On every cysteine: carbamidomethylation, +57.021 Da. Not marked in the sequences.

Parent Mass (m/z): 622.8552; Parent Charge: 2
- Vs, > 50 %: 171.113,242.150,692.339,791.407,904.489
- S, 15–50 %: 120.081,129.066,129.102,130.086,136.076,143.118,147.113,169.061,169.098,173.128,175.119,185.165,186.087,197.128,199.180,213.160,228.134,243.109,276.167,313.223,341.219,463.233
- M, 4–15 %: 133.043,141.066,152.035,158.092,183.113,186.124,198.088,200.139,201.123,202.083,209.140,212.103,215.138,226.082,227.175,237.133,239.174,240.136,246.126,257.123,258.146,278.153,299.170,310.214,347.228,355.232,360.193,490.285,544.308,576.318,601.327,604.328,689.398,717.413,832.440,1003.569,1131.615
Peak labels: y1 +R = 175.119 | y2 +T = 276.167 | y6 = 692.339 | y7 +V = 791.407 | y8 +I = 904.489 | y9 +V = 1003.569 | y11 +GA = 1131.615 | b2 +IG = 171.113 | b3 +A = 242.150 | b4 +V = 341.219 | y1-NH3 = 158.092 | a2 = 143.118 | a4 = 313.223 | GA internal = 129.066 | VI-CO internal = 185.165 | VI internal = 213.160 | GAV internal = 228.134
Best hit: IGAVIVGMVETR [confident]
Modified residues: none; Elemental formula: C54H97N15O16S; Error: +0.0 ppm; Explained intensity: 52%; Bonds covered: 8 of 11; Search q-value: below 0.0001; Source protein: Membrane protein (PMI3698, B4EXP8); Location: 21-32; Protein's organism: Proteus mirabilis; Precursor neutral mass: 1243.696 Da
Looks chimeric with: GQGAGALLLNAMK, 2+, precursor 622.35. Ions: y1 = 147.113 | b2 = 186.087 | b3 = 243.109 | y2 = 278.153 | y4 = 463.233 | y5 = 576.318 | y6 = 689.398

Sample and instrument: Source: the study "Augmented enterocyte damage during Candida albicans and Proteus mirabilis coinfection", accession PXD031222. Species in the dataset: Candida albicans and Proteus mirabilis HI4320. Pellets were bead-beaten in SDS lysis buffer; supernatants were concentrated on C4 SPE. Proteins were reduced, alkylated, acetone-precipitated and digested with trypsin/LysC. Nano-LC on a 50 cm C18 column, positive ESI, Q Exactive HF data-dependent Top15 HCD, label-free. Sample details: strain: HI4320; medium: KBM cell culture medium; treatment: none (unconditioned medium); time: 5 h. enzyme=trypsin. Run on Q Exactive HF.